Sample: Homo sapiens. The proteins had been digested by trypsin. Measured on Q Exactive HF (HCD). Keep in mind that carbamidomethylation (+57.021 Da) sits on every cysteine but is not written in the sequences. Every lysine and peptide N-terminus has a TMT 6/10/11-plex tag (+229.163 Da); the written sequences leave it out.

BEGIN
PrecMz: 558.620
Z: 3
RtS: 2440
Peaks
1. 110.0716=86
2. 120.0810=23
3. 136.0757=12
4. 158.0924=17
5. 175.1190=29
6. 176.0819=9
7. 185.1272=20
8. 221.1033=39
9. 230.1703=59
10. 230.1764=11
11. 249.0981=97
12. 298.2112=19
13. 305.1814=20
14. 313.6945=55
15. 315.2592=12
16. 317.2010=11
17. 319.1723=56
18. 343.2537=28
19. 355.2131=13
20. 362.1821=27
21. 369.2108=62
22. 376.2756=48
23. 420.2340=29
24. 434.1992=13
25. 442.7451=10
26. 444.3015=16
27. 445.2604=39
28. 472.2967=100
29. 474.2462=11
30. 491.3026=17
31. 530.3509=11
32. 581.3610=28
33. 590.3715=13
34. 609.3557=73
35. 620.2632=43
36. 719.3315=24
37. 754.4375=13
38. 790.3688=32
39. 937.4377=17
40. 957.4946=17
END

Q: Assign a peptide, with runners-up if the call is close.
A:
#1 LEHQFAVGEDSGR (99%)

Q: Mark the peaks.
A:
175.1190	y1
319.1723	y3
434.1992	y4
620.2632	y6
719.3315	y7
790.3688	y8
937.4377	y9
343.2537	b1
472.2967	b2
609.3557	b3
305.1814	b3²⁺
369.2108	b4²⁺
442.7451	b5²⁺
158.0924	y1-NH3
315.2592	a1
444.3015	a2
581.3610	a3
110.0716	immonium H
120.0810	immonium F
230.1703	intact tag

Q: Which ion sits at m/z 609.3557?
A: The annotation at m/z 609.3557 is b3, which stands for the first 3 residues (LEH), charge 1+.

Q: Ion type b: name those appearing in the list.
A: b1, b2, b3, b4 and b5.

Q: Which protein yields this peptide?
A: Lysosomal alpha-mannosidase (MAN2B1, O00754), residues 917 to 929.

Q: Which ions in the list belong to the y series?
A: y1, y3, y4, y6, y7, y8 and y9.